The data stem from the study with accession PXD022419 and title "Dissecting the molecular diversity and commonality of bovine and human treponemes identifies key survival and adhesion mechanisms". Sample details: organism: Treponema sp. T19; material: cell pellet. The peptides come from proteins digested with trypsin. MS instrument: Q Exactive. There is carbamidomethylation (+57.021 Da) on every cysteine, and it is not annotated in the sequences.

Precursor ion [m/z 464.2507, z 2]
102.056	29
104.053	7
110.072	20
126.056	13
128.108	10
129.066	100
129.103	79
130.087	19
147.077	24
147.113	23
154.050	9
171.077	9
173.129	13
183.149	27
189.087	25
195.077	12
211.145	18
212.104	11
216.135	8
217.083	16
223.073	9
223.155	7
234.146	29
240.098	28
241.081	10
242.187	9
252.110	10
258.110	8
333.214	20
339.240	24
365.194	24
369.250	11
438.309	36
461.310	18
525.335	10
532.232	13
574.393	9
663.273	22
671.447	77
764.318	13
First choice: SELNHISK
Chance of being right: 0.90
Elemental formula: C39H66N12O14
Explained intensity: 29%
Bond coverage: 3 of 7
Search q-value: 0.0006
Observed mass: 926.487 Da
Ions assigned: imm. E = 102.056; imm. H = 110.072; y1-H2O = 129.103; y1-NH3 = 130.087; y1 = 147.113; a2 = 189.087; y2-H2O = 216.135; b2 = 217.083; y2 = 234.146